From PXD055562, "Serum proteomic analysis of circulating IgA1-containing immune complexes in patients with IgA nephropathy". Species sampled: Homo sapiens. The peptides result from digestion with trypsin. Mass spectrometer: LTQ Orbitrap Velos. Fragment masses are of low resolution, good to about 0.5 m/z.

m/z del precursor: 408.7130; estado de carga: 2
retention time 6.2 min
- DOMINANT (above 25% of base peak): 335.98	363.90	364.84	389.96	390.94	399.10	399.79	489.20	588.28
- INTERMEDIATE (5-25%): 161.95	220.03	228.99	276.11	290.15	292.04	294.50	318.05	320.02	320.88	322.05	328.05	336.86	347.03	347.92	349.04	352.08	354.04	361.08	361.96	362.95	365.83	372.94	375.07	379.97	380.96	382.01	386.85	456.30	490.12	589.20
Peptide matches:
* LDVQADR: confident
Modified residues: none
Molecular formula: C33H57N11O13
Mass error: -2.8 ppm
Bond coverage: 5 of 6
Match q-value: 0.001
Source protein: Fibronectin (FN1, P02751)
Protein positions: 2466-2472
Precursor neutral mass: 815.411 Da
Specificity: one end was not made by the enzyme
Residues whose order the peaks leave open: D6-R7
Assigned peaks: 228.99 = b2, 290.15 = y2, 328.05 = b3, 352.08 = y6++, 361.08 = y3, 399.79 = precursor-H2O++, 456.30 = b4, 489.20 = y4, 490.12 = y4 isotope, 588.28 = y5, 589.20 = y5 isotope